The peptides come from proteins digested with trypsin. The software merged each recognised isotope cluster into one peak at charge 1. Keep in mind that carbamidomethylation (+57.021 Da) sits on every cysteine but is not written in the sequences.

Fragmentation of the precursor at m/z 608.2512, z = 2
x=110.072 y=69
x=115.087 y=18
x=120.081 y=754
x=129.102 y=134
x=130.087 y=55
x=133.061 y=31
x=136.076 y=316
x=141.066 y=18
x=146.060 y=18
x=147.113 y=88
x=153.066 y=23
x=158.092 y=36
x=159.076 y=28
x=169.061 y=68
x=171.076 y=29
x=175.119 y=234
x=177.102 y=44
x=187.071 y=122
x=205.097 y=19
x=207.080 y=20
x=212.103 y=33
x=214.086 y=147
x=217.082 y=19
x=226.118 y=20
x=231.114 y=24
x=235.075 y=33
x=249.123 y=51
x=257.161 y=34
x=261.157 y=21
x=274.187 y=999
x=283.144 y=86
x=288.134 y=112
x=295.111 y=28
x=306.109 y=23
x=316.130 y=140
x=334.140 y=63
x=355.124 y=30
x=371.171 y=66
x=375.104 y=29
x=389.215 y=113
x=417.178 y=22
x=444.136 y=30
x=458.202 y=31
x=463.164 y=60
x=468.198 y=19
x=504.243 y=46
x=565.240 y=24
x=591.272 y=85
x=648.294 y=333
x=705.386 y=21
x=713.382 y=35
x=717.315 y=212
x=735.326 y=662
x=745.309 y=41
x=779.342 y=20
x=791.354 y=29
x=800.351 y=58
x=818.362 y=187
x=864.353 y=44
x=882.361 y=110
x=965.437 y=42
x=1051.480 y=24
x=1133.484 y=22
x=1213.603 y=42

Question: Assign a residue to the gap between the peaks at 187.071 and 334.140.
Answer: The two peaks differ by 147.069; this matches phenylalanine (F), residue mass 147.068.

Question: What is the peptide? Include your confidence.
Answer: EGFM[Oxidation]SGSDDVR, probability 99%

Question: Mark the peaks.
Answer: immonium F (120.081) | y1-NH3 (158.092) | a2 (159.076) | b2-H2O (169.061) | y1 (175.119) | int. GF-CO (177.102) | b2 (187.071) | int. GF (205.097) | int. M[Oxidation]S-CO (207.080) | int. M[Oxidation]S (235.075) | y2-NH3 (257.161) | y2 (274.187) | int. FM[Oxidation] (295.111) | b3-H2O (316.130) | b3 (334.140) | y3 (389.215) | b4-CH4SO (417.178) | b4-H2O (463.164) | y4 (504.243) | y5 (591.272) | y6 (648.294) | y7-H2O (717.315) | y7 (735.326) | y8-CH4SO (818.362) | y8-H2O (864.353) | y8 (882.361) | y9-CH4SO (965.437)

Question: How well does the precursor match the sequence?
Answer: With a calculated m/z of 608.2510, the error comes to +0.4 ppm.

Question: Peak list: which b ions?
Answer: b2 and b3.

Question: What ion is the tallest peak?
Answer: m/z 274.187 = y2; the last 2 residues (VR), charge 1+.

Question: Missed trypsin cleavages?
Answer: No missed cleavages.